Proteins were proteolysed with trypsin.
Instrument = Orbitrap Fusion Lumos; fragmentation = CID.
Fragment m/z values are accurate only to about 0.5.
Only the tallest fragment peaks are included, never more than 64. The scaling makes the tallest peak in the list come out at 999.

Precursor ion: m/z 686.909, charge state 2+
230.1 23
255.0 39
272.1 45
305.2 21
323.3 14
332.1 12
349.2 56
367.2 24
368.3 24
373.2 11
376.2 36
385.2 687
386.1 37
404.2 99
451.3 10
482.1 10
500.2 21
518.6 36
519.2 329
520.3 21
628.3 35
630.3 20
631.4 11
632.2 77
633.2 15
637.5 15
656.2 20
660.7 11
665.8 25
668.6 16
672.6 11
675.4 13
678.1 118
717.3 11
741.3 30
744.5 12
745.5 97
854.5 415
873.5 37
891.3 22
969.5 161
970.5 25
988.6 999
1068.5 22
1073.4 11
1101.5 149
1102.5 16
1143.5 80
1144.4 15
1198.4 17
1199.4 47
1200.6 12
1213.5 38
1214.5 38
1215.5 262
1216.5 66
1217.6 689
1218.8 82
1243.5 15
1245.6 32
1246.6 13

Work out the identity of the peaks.
272.1 (y2); 385.2 (y3); 500.2 (y4); 628.3 (y5); 741.3 (y6); 854.5 (y7); 969.5 (y8); 404.2 (b1); 519.2 (b2); 632.2 (b3); 745.5 (b4); 873.5 (b5); 988.6 (b6); 1101.5 (b7); 255.0 (y2-NH3); 367.2 (y3-H2O); 368.3 (y3-NH3); 376.2 (a1); 678.1 (parent-H2O^2+); 386.1 (y3 isotope); 520.3 (b2 isotope); 633.2 (b3 isotope); 1102.5 (b7 isotope)

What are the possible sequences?
[+304.2071]-VDLIQDLPR
Match confidence: 99%
Not ruled out: nothing close